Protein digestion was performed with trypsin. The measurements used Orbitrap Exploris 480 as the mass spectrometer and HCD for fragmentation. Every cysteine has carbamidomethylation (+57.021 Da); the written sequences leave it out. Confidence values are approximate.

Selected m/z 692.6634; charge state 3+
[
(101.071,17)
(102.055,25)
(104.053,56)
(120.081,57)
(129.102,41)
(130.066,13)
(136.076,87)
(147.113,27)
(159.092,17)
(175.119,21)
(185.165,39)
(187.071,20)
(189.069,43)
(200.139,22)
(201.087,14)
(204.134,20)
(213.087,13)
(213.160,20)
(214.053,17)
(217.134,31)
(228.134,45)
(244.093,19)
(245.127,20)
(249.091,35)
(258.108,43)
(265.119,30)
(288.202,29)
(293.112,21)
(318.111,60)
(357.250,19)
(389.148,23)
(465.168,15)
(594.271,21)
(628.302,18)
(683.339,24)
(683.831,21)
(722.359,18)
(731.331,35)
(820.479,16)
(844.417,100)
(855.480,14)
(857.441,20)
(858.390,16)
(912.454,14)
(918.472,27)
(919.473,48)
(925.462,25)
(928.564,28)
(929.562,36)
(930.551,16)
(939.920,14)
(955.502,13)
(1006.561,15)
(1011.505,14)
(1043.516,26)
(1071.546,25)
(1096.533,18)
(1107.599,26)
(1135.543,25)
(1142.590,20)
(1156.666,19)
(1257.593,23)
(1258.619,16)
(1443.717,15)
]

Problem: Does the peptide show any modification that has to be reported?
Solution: No, none to report.

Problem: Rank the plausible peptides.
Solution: MGEAPFSVDANLLHSSSEGK (confident)

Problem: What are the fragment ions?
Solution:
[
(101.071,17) ?
(102.055,25) imm. E
(104.053,56) imm. M
(120.081,57) imm. F
(129.102,41) y1-H2O
(130.066,13) ?
(136.076,87) ?
(147.113,27) y1
(159.092,17) ?
(175.119,21) ?
(185.165,39) ?
(187.071,20) ?
(189.069,43) b2
(200.139,22) ?
(201.087,14) ?
(204.134,20) y2
(213.087,13) ?
(213.160,20) ?
(214.053,17) ?
(217.134,31) ?
(228.134,45) ?
(244.093,19) ?
(245.127,20) ?
(249.091,35) ?
(258.108,43) GEA internal
(265.119,30) ?
(288.202,29) ?
(293.112,21) ?
(318.111,60) b3
(357.250,19) ?
(389.148,23) b4
(465.168,15) ?
(594.271,21) y6
(628.302,18) ?
(683.339,24) ?
(683.831,21) ?
(722.359,18) y14 2+
(731.331,35) y7
(820.479,16) ?
(844.417,100) y8
(855.480,14) ?
(857.441,20) ?
(858.390,16) ?
(912.454,14) ?
(918.472,27) ?
(919.473,48) ?
(925.462,25) ?
(928.564,28) ?
(929.562,36) ?
(930.551,16) ?
(939.920,14) ?
(955.502,13) ?
(1006.561,15) ?
(1011.505,14) ?
(1043.516,26) ?
(1071.546,25) y10
(1096.533,18) ?
(1107.599,26) ?
(1135.543,25) ?
(1142.590,20) y11
(1156.666,19) ?
(1257.593,23) y12
(1258.619,16) ?
(1443.717,15) y14
]

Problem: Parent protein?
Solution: Argininosuccinate synthase 2 (argG2, Q1MAN9, Rhizobium johnstonii), residues 176 to 195; the same sequence is also encoded elsewhere (other genes: 1).